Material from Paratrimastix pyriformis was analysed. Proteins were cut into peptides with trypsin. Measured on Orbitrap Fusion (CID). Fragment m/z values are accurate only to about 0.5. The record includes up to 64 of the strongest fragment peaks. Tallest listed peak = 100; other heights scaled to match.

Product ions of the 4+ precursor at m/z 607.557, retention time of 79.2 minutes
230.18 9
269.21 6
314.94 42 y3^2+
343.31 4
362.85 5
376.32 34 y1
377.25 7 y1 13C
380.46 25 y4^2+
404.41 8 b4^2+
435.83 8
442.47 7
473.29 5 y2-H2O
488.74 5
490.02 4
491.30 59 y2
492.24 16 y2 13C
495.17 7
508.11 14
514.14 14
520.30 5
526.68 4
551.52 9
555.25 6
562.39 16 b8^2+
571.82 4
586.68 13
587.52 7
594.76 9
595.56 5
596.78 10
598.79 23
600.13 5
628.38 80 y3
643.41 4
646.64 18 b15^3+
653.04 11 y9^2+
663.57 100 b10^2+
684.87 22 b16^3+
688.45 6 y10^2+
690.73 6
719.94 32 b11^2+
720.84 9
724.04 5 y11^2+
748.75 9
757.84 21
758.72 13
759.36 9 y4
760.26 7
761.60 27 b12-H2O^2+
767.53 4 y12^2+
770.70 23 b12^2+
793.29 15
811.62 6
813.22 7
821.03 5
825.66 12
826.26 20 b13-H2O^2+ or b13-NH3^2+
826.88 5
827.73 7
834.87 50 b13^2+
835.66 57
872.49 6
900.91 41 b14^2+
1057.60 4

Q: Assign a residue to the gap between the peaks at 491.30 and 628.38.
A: That is a gap of 137.08, so it matches histidine (H) (residue mass 137.06).

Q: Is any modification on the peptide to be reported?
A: Yes, it bears a TMT 6/10/11-plex tag on the N-terminus and a TMT 6/10/11-plex tag on K17.

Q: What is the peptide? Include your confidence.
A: (tmt)-YREESSAAMAITEMHDK(tmt)
Estimated confidence: very high

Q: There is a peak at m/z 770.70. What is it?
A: The ion b12^2+ gives the peak at m/z 770.70; it corresponds to the first 12 residues (YREESSAAMAIT), charge 2+.

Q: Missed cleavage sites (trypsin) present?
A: Missed cleavage count: 1; located after R2.

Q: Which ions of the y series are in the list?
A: y1, y2, y3, y4, y9, y10, y11 and y12.

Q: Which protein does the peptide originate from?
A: RRM domain-containing protein (PAPYR_442, A0ABQ8V008), residues 78 to 94.